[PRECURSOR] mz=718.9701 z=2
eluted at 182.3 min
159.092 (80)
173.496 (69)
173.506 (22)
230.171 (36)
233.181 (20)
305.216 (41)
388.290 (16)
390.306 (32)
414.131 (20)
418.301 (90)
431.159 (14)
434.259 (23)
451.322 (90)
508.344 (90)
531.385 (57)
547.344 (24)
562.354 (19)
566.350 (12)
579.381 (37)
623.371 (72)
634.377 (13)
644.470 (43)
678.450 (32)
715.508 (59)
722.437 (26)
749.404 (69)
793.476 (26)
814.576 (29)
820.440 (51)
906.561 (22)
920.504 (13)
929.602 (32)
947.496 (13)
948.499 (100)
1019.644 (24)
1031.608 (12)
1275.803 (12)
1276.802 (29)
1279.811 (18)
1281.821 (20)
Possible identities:
  [TMTpro]-ILLAVN[Deamidated]GK[TMTpro] 0.50
  [TMTpro]-IILAVN[Deamidated]GK[TMTpro] 0.50
I/L variants: identical fragment masses.
Neutral mass: 1435.926 Da
Peak labels, assuming the first: 451.322 [y1], 508.344 [y2], 623.371 [y3], 722.437 [y4], 793.476 [y5], 906.561 [y6], 1019.644 [y7], 418.301 [b1], 531.385 [b2], 644.470 [b3], 715.508 [b4], 814.576 [b5], 929.602 [b6], 390.306 [a1], 305.216 [tag ion]

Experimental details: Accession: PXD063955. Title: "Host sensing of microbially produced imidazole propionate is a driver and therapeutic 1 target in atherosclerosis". Taxon: Mus musculus. The digest was prepared with trypsin. Spectra were recorded on Orbitrap Fusion using HCD fragmentation.